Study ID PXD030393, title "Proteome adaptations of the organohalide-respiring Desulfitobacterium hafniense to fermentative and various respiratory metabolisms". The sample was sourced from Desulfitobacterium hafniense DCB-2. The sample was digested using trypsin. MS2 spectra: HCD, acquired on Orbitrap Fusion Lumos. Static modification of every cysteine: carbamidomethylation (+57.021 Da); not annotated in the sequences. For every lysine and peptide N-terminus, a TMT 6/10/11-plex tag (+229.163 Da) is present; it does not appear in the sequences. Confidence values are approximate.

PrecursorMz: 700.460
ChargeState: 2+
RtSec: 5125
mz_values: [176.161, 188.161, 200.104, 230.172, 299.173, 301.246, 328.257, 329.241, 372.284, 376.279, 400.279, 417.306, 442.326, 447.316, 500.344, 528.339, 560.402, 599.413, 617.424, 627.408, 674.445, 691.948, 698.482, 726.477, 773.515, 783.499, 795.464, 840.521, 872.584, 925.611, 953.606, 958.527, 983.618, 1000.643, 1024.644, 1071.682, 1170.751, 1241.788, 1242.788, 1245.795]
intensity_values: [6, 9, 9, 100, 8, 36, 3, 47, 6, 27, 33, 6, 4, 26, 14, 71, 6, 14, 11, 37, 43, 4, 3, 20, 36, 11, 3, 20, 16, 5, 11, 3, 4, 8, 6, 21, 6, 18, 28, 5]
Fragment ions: 376.279 -> y1 +K; 447.316 -> y2 +A; 560.402 -> y3 +I; 617.424 -> y4 +G; 674.445 -> y5 +G; 773.515 -> y6 +V; 872.584 -> y7 +V; 1000.643 -> y8 +Q; 1071.682 -> y9 +A; 329.241 -> b1 +V; 400.279 -> b2 +A; 528.339 -> b3 +Q; 627.408 -> b4 +V; 726.477 -> b5 +V; 783.499 -> b6 +G; 840.521 -> b7 +G; 953.606 -> b8 +I; 1024.644 -> b9 +A; 599.413 -> y4-H2O; 983.618 -> y8-NH3; 301.246 -> a1; 372.284 -> a2; 500.344 -> a3; 698.482 -> a5; 925.611 -> a8; 691.948 -> precursor-NH3^2+; 200.104 -> internal AQ; 299.173 -> internal AQV; 230.172 -> cleaved tag
Best match: VAQVVGGIAK 0.99
Modified residues: only the fixed ones; Molecular formula: C58[13C]8H116N14[15N]2O16; From protein: Phosphoribosylformylglycinamidine cyclo-ligase (purM, B8FP03); Protein positions: 116-125; Taxon: Desulfitobacterium hafniense; Neutral mass: 1398.905 Da; Residues the ladder does not order: none